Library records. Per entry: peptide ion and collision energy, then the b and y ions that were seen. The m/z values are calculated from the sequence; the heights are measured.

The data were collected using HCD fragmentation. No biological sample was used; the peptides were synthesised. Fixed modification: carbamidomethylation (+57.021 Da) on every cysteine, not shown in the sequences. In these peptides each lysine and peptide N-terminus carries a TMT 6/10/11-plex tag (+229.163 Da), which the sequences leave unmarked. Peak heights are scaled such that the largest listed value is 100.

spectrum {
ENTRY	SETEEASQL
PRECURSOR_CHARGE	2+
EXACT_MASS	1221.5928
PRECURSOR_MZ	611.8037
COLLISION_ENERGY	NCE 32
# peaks
{805.378, 100} [b5]
{876.415, 64} [b6]
{676.335, 56} [b4]
{963.447, 28} [b7]
{547.292, 17} [b3]
{260.160, 11} [y2]
{446.245, 9} [b2]
{347.193, 5} [y3]
{1091.505, 5} [b8]
{132.102, 4} [y1]
{317.202, 2} [b1]
}

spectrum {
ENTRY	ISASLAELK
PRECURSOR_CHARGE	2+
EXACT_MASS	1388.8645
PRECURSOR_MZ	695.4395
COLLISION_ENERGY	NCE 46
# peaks
{588.355, 100} [b4]
{376.276, 83} [y1]
{343.254, 80} [b1]
{430.286, 79} [b2]
{501.323, 59} [b3]
{489.360, 41} [y2]
{701.440, 40} [b5]
{772.477, 39} [b6]
{689.440, 25} [y4]
{901.519, 25} [b7]
{618.402, 19} [y3]
{802.524, 9} [y5]
{1047.625, 8} [y8]
{889.556, 7} [y6]
{960.593, 4} [y7]
{1014.603, 3} [b8]
}

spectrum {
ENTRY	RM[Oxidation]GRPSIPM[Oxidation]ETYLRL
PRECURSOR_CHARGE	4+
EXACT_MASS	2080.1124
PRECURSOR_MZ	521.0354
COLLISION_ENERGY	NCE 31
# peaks
{564.350, 100} [y4]
{429.900, 80} [b9(3+)]
{665.398, 80} [y5]
{380.888, 60} [b8(3+)]
{472.914, 60} [b10(3+)]
{519.768, 60} [y8(2+)]
{522.303, 60} [b7(2+)]
{794.441, 60} [y6]
{401.287, 40} [y3]
{506.597, 40} [b11(3+)]
}

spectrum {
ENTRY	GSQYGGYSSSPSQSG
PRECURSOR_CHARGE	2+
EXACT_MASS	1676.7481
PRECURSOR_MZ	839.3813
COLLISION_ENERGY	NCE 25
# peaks
{1203.548, 100} [b10]
{475.215, 76} [y5]
{942.452, 34} [b7]
{1116.516, 25} [b9]
{1029.484, 18} [b8]
{562.247, 13} [y6]
{291.130, 11} [y3]
{665.346, 9} [b4]
{779.389, 9} [b6]
{736.311, 8} [y8]
{502.282, 7} [b3]
{722.367, 6} [b5]
{956.396, 2} [y10]
}

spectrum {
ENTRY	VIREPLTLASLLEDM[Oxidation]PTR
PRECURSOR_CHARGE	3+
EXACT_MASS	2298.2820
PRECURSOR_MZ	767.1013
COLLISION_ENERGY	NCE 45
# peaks
{655.406, 100} [b10(2+)]
{175.119, 90} [y1]
{611.890, 75} [b9(2+)]
{576.371, 58} [b8(2+)]
{329.239, 50} [b1]
{373.219, 48} [y3]
{519.829, 43} [b7(2+)]
{299.716, 40} [b3(2+)]
{442.323, 35} [b2]
{711.948, 22} [b11(2+)]
{364.237, 20} [b4(2+)]
{1038.651, 18} [b7]
{1309.804, 18} [b10]
{412.763, 15} [b5(2+)]
{469.305, 15} [b6(2+)]
{520.255, 15} [y4]
{598.424, 15} [b3]
{727.466, 10} [b4]
{890.525, 10} [b14(2+)]
{1151.735, 10} [b8]
{768.490, 8} [b12(2+)]
{937.603, 8} [b6]
{1222.772, 8} [b9]
{276.167, 5} [y2]
{833.011, 5} [b13(2+)]
{1422.888, 5} [b11]
{635.282, 2} [y5]
{764.324, 2} [y6]
{824.519, 2} [b5]
}